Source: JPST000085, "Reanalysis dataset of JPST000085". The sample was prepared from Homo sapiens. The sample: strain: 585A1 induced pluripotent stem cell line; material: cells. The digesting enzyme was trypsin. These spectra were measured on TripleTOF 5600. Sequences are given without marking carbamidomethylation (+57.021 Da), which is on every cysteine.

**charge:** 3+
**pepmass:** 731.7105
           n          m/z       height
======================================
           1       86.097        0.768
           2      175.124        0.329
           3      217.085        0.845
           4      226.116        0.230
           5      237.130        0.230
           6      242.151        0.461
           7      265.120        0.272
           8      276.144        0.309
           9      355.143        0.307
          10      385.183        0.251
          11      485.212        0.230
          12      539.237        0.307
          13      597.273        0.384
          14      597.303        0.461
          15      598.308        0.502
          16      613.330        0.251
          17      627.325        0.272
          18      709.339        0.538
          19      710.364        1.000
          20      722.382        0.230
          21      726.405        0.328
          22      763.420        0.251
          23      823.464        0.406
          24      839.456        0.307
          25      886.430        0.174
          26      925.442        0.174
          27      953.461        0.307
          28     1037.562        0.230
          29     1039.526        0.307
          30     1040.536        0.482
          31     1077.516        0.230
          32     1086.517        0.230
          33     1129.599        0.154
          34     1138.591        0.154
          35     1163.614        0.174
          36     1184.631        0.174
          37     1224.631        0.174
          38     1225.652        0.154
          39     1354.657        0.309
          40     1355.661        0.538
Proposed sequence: VAALENQISEVSELLGTYEK 90%
Mods: none; Mass error: -5.3 ppm; Share of listed intensity explained: 40%; Cleavages seen: 8 of 19; Taxon: Homo sapiens; Measured neutral mass: 2192.110 Da; Order not shown by the fragments: V1-A3, L4-N6, Q7-I8, S9-E10, S12-E13, G16-K20
Fragment annotation:
86.097	immonium L/I
242.151	b3
597.273	y5
598.308	b6
709.339	b7-NH3
710.364	y6
823.464	y7
839.456	b8
1039.526	y9
1138.591	y10
1224.631	b12-NH3
1354.657	y12